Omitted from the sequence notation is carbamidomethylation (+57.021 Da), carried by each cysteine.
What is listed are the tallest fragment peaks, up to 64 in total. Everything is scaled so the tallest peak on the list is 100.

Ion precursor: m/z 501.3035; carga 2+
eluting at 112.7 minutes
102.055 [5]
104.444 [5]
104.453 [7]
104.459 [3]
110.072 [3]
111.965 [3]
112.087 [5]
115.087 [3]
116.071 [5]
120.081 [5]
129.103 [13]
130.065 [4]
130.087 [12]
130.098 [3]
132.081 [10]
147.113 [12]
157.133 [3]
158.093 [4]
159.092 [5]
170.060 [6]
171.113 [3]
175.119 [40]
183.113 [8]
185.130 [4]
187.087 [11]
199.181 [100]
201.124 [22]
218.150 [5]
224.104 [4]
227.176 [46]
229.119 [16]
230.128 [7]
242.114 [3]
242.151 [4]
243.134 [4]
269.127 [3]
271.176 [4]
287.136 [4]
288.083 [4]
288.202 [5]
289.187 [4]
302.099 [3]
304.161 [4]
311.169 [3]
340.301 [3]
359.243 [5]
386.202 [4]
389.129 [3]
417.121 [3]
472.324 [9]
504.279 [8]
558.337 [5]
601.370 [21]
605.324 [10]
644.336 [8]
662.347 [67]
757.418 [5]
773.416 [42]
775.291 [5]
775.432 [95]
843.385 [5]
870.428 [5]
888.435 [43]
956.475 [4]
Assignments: 199.181: a2, 775.432: y7, 662.347: y6, 227.176: b2, 175.119: y1, 201.124: int(TV), 605.324: y5, 644.336: y6-18, 183.113: int(TV-18), 504.279: y4, 757.418: y7-18, 112.087: immonium R-17, 102.055: immonium E, 304.161: y2, 158.093: y1-17, 386.202: y3-17, 287.136: y2-17, 171.113: int(LG)
Sequences that fit:
1. LLLGTTVER: 99%
Modified residues: none
Molecular formula: C44H80N12O14
Precursor error: +0.7 ppm
Intensity explained: 56%
Bond coverage: 6 of 8
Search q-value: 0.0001
From protein: Universal stress family protein (L490_4361, A0ABR4RLR1)
Taxon: Bordetella bronchiseptica
Probably mixed in: IDGDELALR, 2+, precursor 501.27. Ions: 229.119: b2, 288.202: y2, 359.243: y3, 472.324: y4, 601.370: y5, 773.416: y7

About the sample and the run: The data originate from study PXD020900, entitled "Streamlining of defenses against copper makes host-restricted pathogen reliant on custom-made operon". Material from Bordetella bronchiseptica was analysed. Sample conditions: material: cells; medium: Stainer-Scholte medium. Proteins were cut into peptides with trypsin. What were the spectra measured on? Q Exactive.